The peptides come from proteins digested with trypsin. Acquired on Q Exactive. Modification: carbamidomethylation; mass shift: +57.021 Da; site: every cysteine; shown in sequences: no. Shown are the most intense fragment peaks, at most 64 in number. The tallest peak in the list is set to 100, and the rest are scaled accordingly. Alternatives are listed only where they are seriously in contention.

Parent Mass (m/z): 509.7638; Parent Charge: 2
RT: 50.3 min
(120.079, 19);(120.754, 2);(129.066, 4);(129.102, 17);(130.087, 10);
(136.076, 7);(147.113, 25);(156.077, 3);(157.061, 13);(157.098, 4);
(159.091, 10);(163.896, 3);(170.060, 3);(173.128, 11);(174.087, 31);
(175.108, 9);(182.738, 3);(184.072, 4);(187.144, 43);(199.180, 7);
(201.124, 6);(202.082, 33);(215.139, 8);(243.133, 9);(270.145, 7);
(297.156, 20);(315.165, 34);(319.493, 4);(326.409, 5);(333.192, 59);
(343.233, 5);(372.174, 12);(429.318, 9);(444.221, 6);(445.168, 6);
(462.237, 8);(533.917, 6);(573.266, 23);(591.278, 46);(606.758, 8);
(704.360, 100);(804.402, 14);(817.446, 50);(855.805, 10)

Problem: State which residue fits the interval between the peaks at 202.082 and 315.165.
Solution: A residue mass of 113.084, that of leucine or isoleucine (L/I), matches the observed gap of 113.083.

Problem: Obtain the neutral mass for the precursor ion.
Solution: It comes to 1017.513 Da, via (m/z − 1.00728) × 2.

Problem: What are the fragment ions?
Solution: 147.113 = y1 +K, 333.192 = y2 +W, 462.237 = y3 +E, 591.278 = y4 +E, 704.360 = y5 +I, 817.446 = y6 +L, 202.082 = b2 +NS, 315.165 = b3 +L, 129.102 = y1-H2O, 130.087 = y1-NH3, 444.221 = y3-H2O, 573.266 = y4-H2O, 184.072 = b2-H2O, 297.156 = b3-H2O, 174.087 = a2, 173.128 = internal SL-CO, 201.124 = internal SL, 215.139 = internal IE-CO, 243.133 = internal IE, 372.174 = internal IEE, 159.091 = imm(W)

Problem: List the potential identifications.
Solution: NSLIEEWK
Probability correct: 99%